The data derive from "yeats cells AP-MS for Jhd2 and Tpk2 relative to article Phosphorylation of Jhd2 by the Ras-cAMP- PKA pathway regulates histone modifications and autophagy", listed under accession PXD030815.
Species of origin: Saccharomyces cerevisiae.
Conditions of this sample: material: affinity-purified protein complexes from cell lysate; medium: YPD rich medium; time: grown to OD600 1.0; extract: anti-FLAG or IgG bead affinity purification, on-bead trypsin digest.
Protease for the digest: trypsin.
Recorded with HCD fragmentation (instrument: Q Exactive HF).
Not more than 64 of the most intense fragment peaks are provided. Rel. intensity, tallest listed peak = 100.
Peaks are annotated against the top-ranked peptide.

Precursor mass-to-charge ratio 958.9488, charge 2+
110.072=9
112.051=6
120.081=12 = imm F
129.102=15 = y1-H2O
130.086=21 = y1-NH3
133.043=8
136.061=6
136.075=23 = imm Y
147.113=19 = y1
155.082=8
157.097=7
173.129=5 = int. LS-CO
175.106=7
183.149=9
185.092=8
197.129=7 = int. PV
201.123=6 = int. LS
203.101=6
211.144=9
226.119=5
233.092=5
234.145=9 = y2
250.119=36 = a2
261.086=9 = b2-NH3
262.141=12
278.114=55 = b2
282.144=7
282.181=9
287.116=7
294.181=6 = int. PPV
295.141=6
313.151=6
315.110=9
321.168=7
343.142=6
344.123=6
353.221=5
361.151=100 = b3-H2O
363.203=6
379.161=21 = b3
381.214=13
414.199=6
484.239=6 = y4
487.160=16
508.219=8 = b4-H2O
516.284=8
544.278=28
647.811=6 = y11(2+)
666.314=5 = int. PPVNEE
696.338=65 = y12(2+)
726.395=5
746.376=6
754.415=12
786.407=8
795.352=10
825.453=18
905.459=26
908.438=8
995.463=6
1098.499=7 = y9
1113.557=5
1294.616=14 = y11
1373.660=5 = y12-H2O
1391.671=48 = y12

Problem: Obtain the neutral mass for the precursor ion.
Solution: 1915.883 Da, calculated as (m/z − 1.00728) × 2.

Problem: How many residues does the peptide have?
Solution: The peptide has 16 residues.

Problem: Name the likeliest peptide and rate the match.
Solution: NYTFPPVNEEELSYSK [high, 99%]